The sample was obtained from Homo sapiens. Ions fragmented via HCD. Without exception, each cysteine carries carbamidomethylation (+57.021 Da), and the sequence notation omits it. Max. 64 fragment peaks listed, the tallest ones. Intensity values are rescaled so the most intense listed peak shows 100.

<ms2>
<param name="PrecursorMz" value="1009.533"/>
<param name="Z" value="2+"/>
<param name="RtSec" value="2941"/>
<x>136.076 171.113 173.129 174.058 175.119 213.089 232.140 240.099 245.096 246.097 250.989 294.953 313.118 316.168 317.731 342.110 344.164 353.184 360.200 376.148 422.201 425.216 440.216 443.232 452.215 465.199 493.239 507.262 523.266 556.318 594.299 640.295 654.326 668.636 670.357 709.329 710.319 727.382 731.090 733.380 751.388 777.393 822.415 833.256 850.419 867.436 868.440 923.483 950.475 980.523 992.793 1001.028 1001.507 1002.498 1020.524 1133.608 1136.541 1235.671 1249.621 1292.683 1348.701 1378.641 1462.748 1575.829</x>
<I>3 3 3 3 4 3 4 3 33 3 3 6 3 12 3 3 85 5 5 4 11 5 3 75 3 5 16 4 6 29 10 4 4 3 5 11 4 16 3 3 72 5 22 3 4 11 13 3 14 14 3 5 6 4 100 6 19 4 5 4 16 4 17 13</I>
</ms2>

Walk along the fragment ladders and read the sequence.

Neutral mass 2017.051 Da (precursor m/z 1009.533, 2+).

The y-ion series, read from the C-terminus, with a start of 19.018 (water plus a proton):
y1 175.119: +156.101 = R
y2 232.140: +57.021 = G
y? 654.326: +422.186 = a gap that this step does not resolve
y? 751.388: +97.062 = P
y? 822.415: +71.027 = A
y? 1020.524: +198.109 = maybe P + T; order not shown
y? 1133.608: +113.084 = L/I
y? 1348.701: +215.093 = maybe N + T, or Q + S; order not shown
y? 1462.748: +114.047 = N
y? 1575.829: +113.081 = L/I
Going from the last y ion to the whole peptide (MH+): 442.23 = a gap that this step does not resolve

Start at 1.007 (a proton) and follow the b series from the N-terminus:
b1 174.058: +173.051 = M with the terminal +42.01
b2 245.096: +71.038 = A
b3 344.164: +99.068 = V
b4 443.232: +99.068 = V
b5 556.318: +113.086 = L/I
b6 670.357: +114.039 = N
b7 727.382: +57.025 = G

Given the precursor mass, the b ion at 727.382 and the y ion at 1133.608 break bonds that are 158.08 apart: maybe A + S, or G + T; order not shown

What the steps support is (ac)-MAVVLNG[gap 158.08]L[gap 198.109]AP[gap 422.186]GR; they leave the rest open. L = Leu or Ile.

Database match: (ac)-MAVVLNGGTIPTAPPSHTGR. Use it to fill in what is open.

- GT: calculated 158.069, observed 158.08
- PT: calculated 198.100, observed 198.109
- PSHT: calculated 422.191, observed 422.186
Total: 2017.041 Da calculated, 2017.051 Da from the precursor.

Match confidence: secure
Annotation: internal-AV 171.113 | b_1 174.058 | y_1 175.119 | y_2 232.140 | b_2 245.096 | a_3 316.168 | b_3 344.164 | internal-APPS 353.184 | b_4-H2O 425.216 | b_4 443.232 | b_5 556.318 | y_6 654.326 | b_6 670.357 | b_7 727.382 | y_7-H2O 733.380 | y_7 751.388 | y_8 822.415 | b_9-H2O 867.436 | y_9 923.483 | b_10-H2O 980.523 | prec-NH3(2+) 1001.028 | y_10 1020.524 | y_11 1133.608 | y_14 1348.701 | y_15 1462.748 | y_16 1575.829